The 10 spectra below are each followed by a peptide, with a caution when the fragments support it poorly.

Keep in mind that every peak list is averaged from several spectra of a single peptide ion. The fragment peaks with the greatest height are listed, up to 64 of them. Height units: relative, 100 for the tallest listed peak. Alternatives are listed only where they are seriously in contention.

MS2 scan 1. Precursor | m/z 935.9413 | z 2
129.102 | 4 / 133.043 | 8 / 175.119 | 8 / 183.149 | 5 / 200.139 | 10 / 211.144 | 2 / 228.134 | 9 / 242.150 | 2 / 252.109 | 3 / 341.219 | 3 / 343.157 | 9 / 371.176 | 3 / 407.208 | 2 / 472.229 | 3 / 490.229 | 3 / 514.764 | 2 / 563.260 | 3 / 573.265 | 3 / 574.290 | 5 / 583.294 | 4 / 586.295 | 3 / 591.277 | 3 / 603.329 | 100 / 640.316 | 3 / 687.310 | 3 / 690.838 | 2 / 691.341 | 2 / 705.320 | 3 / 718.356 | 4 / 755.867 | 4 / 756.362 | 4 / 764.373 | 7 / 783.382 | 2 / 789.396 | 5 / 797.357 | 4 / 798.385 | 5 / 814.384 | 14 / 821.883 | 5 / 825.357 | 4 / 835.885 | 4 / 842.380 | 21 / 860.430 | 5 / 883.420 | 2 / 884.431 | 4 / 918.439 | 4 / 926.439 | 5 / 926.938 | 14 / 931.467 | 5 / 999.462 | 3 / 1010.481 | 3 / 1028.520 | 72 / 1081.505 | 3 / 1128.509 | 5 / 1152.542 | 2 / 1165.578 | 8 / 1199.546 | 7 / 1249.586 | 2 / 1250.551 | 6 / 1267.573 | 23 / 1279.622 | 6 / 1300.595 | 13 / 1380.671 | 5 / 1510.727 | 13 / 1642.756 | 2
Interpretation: N[+0.9840]IDFTNHPAAADPVTMR - 90% or NIDFTN[+0.9840]HPAAADPVTMR - 5%
The doubt is over which residue is modified.
Theoretical neutral mass: 1869.8679 Da
Bonds covered: 13 of 16
Interpreted peaks (top candidate): y1+ (175.119), y3+ (407.208), y5+ (603.329), y6+ (718.356), y7+ (789.396), y8+ (860.430), y9+ (931.467), y10+ (1028.520), y10++ (514.764), y11+ (1165.578), y11++ (583.294), y12+ (1279.622), y12++ (640.316), y13+ (1380.671), y13++ (690.838), y14++ (764.373), y15+ (1642.756), y15++ (821.883), y11-H2O++ (574.290), b7-H2O+ (825.357), b12-H2O+ (1250.551), parent-H2O++ (926.938), int NH (252.109), y13++ M+1 (691.341)

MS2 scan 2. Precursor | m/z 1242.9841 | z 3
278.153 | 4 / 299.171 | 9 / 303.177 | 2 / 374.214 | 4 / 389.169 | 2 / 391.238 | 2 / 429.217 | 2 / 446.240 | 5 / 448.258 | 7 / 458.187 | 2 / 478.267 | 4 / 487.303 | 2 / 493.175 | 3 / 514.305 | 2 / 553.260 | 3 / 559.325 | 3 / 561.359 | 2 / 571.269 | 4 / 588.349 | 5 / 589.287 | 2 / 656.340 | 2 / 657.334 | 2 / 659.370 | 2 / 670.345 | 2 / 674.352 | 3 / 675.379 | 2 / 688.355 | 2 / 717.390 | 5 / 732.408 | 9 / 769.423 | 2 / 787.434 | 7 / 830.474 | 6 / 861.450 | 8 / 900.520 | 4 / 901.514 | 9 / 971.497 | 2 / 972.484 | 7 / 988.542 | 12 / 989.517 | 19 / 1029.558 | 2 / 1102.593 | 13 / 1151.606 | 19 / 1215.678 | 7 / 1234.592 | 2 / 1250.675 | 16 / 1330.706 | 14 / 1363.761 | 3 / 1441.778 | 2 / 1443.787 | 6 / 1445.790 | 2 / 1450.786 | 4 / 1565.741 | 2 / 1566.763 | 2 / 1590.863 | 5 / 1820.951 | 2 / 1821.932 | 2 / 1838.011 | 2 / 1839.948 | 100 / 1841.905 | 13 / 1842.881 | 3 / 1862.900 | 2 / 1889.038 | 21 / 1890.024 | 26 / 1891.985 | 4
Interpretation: NLPDTSFHLVSSIPAPQNFASLNN[+0.9840]VLTSIAVPYAK - 30% or NLPDTSFHLVSSIPAPQNFASLN[+0.9840]NVLTSIAVPYAK - 25% or ALGTRFIQVVPEVQIHTAQDNHDGVLRVGDTQGR - 5% or another sequence or form - 40%
Interpreted peaks (top candidate): y4+ (478.267), y15+ (1590.863), y8-H2O+ (830.474), y15-NH3++ (787.434), b30-H2O++ (1566.763)

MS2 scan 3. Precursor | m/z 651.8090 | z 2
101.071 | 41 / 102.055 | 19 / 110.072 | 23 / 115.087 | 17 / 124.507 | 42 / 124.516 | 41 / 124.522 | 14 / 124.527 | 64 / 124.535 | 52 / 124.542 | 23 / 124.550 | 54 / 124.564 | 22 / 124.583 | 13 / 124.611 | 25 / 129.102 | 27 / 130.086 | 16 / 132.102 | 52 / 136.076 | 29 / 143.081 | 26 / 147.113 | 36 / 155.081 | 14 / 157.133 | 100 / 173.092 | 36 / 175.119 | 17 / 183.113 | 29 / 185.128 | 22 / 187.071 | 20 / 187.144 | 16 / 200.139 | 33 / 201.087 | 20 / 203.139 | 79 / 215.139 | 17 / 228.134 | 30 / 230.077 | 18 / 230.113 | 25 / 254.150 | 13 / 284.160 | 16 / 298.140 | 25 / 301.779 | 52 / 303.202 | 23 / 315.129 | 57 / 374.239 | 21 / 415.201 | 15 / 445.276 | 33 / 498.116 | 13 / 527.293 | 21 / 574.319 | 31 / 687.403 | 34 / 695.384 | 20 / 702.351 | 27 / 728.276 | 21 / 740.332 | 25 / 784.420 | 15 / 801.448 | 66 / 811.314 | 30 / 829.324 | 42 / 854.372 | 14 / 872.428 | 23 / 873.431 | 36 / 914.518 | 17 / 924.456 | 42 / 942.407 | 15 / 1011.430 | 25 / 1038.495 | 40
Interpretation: NTHGTGC[+57.0215]TLSAAL - 90%
Theoretical neutral mass: 1301.6034 Da
Bonds covered: 5 of 12
Interpreted peaks: y1+ (132.102), y2+ (203.139), b7+ (728.276), b8+ (829.324), b9+ (942.407), y2-H2O+ (185.128), b8-H2O+ (811.314), b10-H2O+ (1011.430), imm(H) (110.072)

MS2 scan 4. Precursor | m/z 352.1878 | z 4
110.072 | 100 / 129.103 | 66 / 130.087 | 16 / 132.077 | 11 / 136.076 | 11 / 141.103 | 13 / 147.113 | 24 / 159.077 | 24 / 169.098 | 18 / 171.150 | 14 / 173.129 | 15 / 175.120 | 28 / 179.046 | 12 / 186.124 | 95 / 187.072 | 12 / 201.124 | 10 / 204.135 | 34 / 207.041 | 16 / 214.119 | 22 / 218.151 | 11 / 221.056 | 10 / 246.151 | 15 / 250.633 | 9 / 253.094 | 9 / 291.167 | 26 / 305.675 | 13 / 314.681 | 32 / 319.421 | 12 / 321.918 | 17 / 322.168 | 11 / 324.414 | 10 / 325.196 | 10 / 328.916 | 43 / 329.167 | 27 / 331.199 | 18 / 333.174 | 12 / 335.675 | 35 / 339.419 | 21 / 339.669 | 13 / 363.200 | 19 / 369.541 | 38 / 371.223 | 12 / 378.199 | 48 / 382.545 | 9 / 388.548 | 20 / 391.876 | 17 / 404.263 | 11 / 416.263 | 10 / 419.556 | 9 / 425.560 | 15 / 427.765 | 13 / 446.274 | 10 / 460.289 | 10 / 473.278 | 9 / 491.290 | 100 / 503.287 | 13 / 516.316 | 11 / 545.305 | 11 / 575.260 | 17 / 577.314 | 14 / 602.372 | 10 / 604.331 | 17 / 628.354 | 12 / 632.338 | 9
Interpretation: NQGDHLLHSTRK - 99%
Theoretical neutral mass: 1404.7222 Da
Bonds covered: 9 of 11
Interpreted peaks: y1+ (147.113), y3+ (404.263), y4+ (491.290), y4++ (246.151), y5+ (628.354), y5++ (314.681), y6++ (371.223), y7++ (427.765), y8+++ (331.199), y9+++ (369.541), y10+++ (388.548), y1-H2O+ (129.103), y1-NH3+ (130.087), y4-H2O+ (473.278), y5-H2O++ (305.675), imm(H) (110.072)

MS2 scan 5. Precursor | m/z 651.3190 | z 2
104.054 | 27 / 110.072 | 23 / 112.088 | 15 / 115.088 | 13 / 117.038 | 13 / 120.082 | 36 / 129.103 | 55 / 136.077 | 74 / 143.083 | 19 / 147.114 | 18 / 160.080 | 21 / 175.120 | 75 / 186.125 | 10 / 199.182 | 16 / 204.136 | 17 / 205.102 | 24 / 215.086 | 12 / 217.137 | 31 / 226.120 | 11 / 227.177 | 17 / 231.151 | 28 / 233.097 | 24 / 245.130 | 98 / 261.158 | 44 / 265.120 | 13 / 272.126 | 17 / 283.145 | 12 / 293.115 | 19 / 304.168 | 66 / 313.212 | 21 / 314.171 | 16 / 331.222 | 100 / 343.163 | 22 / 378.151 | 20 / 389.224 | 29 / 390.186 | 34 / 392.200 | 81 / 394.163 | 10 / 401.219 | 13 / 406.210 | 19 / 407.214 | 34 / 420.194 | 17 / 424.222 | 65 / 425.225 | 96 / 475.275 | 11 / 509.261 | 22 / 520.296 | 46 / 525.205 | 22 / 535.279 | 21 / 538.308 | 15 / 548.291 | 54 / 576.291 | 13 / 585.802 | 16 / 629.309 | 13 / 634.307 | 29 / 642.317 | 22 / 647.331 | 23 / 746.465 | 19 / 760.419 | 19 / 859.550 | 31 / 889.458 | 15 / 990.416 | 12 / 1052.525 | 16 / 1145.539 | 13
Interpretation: MTYELAFDRR - 99%
Theoretical neutral mass: 1300.6234 Da
Bonds covered: 5 of 9
Interpreted peaks: y1+ (175.120), y2+ (331.222), y6++ (389.224), y8++ (535.279), y9++ (585.802), b2+ (233.097), b4+ (525.205), y2-H2O+ (313.212), y4-NH3+ (576.291), y5-NH3+ (647.331), y6-NH3+ (760.419), y7-NH3+ (889.458), y8-NH3+ (1052.525), b2-H2O+ (215.086), b3-H2O+ (378.151), a2+ (205.102), parent-H2O++ (642.317), int ELA (314.171), int TYE (394.163), imm(M) (104.054), imm(R-NH3) (112.088), imm(F) (120.082), imm(Y) (136.077)

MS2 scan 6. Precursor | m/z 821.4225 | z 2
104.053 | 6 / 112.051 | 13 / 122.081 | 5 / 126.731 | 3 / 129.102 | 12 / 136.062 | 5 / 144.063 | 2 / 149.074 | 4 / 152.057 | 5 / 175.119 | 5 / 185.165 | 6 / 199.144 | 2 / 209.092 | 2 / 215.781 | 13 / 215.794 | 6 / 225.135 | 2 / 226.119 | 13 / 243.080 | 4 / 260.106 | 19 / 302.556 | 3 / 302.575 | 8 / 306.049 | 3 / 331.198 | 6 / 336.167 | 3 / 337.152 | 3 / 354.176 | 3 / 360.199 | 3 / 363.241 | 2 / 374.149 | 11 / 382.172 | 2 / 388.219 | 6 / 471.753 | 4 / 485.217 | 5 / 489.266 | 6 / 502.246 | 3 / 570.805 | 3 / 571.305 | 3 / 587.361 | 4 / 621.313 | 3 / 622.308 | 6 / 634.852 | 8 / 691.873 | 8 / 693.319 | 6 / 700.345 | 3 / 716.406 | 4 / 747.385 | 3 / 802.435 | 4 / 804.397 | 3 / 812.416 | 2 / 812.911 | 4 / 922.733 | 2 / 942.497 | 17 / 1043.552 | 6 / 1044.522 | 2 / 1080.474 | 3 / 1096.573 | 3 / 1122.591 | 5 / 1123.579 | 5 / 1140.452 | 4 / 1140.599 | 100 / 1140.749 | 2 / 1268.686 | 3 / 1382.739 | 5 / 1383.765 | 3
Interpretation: MQNKPTPEEVKNAR - 99%
Theoretical neutral mass: 1640.8304 Da
Bonds covered: 9 of 13
Interpreted peaks: y1+ (175.119), y3+ (360.199), y5+ (587.361), y6+ (716.406), y8+ (942.497), y8++ (471.753), y9+ (1043.552), y10+ (1140.599), y10++ (570.805), y11+ (1268.686), y11++ (634.852), y12+ (1382.739), y12++ (691.873), b2+ (260.106), b3+ (374.149), b4+ (502.246), b6+ (700.345), y10-H2O+ (1122.591), y10-NH3+ (1123.579), y13-NH3++ (747.385), b2-NH3+ (243.080), b4-NH3+ (485.217), parent-H2O++ (812.416), parent-NH3++ (812.911), imm(M) (104.053), y10++ M+1 (571.305), y12+ M+1 (1383.765)

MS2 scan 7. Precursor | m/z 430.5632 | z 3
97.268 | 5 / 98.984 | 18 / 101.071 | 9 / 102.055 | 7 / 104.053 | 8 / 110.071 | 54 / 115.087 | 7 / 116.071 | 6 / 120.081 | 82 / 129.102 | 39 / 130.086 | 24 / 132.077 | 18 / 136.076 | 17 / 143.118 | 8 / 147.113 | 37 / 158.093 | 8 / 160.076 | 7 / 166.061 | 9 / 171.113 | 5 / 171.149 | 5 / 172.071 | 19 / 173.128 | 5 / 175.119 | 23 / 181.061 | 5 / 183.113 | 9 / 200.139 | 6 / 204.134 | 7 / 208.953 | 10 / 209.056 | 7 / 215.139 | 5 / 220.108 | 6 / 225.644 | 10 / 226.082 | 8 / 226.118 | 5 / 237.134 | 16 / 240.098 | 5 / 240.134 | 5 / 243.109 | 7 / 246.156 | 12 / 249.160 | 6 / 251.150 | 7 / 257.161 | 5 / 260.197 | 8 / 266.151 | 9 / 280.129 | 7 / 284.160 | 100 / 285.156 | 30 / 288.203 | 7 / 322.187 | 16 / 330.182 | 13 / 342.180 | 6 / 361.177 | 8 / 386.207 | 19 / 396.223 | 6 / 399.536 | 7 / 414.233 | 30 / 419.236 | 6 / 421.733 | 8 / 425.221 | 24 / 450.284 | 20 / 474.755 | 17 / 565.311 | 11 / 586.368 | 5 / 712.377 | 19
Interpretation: NQVVHFDFRK - 99%
Theoretical neutral mass: 1288.6677 Da
Bonds covered: 7 of 9
Interpreted peaks: y1+ (147.113), y3+ (450.284), y3++ (225.644), y4+ (565.311), y5+ (712.377), y6++ (425.221), y7++ (474.755), b2+ (243.109), b3+ (342.180), y1-H2O+ (129.102), y1-NH3+ (130.086), b2-NH3+ (226.082), imm(Q) (101.071), imm(H) (110.071), imm(F) (120.081)

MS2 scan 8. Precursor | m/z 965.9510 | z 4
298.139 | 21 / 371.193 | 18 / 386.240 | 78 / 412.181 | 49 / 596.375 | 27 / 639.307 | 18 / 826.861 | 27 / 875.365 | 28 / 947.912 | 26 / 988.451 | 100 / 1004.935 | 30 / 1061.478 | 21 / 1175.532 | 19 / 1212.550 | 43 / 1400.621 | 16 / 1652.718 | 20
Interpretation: NFFDHVDIPAENINLLNGNAPDIDAEC[+57.0215]RQYEEK - 60% or another sequence or form - 40%
Interpreted peaks: y13+ (1652.718), y13++ (826.861), y16++ (947.912), y17++ (1004.935), y18++ (1061.478), b7+ (875.365), b8+ (988.451), int PAE (298.139), int PAEN (412.181), int PAENIN (639.307)

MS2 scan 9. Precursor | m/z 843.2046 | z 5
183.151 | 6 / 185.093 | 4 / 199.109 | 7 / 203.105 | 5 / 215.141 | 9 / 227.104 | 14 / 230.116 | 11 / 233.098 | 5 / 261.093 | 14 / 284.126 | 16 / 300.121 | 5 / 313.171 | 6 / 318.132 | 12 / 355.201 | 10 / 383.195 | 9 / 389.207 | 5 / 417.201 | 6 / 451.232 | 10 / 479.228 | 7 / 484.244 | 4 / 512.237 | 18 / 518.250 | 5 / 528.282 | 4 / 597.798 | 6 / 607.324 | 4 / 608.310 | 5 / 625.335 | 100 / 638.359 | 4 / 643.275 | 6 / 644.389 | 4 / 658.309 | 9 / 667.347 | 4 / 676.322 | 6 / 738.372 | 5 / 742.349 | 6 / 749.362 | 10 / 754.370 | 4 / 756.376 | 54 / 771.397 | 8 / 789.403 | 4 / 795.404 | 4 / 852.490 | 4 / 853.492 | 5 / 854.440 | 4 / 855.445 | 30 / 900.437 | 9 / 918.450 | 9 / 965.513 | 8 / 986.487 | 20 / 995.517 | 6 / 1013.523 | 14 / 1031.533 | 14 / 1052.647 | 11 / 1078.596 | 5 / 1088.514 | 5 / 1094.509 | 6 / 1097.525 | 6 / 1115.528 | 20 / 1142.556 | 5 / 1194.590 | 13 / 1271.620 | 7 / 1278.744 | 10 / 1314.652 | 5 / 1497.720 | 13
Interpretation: MPDGREVTTTPLAADDWKGLEPIYETMPGWSESTFGVK - 60% or another sequence or form - 40%
Interpreted peaks: y6+ (638.359), y8+ (854.440), y10+ (1097.525), y11+ (1194.590), y11++ (597.798), y22++ (1271.620), b10+ (1088.514), b21++ (1142.556), y9-NH3++ (512.237)

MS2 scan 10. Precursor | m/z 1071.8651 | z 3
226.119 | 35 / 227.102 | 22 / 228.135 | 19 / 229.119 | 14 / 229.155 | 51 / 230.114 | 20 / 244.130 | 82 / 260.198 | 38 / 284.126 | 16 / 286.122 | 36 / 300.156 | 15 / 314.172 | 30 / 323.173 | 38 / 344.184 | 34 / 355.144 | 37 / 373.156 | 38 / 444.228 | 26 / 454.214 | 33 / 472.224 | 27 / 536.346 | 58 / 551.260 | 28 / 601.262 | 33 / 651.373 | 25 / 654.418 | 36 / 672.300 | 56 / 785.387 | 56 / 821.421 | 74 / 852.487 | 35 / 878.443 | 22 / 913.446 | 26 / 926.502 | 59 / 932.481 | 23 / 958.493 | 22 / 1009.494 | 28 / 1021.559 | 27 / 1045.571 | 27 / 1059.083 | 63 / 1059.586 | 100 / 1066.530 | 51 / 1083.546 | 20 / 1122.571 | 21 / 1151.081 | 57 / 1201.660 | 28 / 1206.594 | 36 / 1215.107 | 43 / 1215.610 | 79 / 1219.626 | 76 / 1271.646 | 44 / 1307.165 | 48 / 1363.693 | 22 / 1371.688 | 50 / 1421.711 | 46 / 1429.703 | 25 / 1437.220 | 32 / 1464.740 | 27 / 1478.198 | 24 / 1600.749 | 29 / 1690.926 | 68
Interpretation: PGMSVEAIQGIIASMKGDYEDRVDDYIIK - 99%
Theoretical neutral mass: 3212.5734 Da
Bonds covered: 15 of 28
Interpreted peaks: y2+ (260.198), y4+ (536.346), y5+ (651.373), y8+ (1021.559), y13+ (1600.749), y17++ (1009.494), y19++ (1122.571), y20++ (1151.081), y21++ (1215.107), y22++ (1271.646), y23++ (1307.165), y24++ (1371.688), y26++ (1464.740), b3+ (286.122), b4+ (373.156), b5+ (472.224), b6+ (601.262), b7+ (672.300), b8+ (785.387), b9+ (913.446), b11+ (1083.546), y21-NH3++ (1206.594), b4-H2O+ (355.144), b5-H2O+ (454.214), b11-NH3+ (1066.530), b23-H2O++ (1215.610), a5+ (444.228), int VE (229.119), int VEA (300.156), int EAI (314.172)

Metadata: Taxonomy: Escherichia coli. The technique used to fragment the peptides was HCD.